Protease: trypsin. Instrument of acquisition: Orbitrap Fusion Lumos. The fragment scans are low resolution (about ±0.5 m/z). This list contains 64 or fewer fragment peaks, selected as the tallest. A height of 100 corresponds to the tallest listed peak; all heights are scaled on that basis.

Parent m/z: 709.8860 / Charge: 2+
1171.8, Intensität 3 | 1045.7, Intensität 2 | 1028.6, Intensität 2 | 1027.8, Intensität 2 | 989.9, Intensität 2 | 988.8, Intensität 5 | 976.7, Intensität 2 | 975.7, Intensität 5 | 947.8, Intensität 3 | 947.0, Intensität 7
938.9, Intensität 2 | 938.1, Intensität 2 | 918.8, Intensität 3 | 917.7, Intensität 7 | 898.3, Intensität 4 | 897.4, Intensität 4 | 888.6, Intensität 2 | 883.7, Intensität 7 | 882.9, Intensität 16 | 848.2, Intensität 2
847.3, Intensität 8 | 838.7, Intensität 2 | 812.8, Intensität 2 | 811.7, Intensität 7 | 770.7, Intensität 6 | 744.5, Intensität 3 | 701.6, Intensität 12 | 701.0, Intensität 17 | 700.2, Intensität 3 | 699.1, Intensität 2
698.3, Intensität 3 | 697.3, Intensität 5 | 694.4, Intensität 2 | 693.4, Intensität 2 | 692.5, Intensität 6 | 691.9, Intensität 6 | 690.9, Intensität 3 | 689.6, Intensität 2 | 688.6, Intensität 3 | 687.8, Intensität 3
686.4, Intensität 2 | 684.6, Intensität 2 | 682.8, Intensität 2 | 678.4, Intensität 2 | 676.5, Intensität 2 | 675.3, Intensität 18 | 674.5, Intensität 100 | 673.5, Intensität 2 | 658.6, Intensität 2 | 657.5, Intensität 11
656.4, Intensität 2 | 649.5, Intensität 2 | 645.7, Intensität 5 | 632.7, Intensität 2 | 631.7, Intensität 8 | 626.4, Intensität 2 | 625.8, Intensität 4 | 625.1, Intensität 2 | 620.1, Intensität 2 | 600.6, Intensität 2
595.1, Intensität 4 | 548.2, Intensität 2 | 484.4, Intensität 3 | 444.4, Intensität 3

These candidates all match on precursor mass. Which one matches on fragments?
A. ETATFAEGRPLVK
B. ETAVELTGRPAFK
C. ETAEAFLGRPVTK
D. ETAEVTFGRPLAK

Answer: C, ETAEAFLGRPVTK. The matched b and y ions number 2 for A, 4 for B, 11 for C and 4 for D.

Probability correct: 99%
Matched peaks: y4 (444.4), b5-H2O (484.4), y5 (600.6), y6 (657.5), y6 isotope (658.6), parent-H2O++ (701.0), b7-H2O (744.5), y8 (917.7), y8 isotope (918.8), b9 (975.7), b9 isotope (976.7), y9 (988.8), y9 isotope (989.9)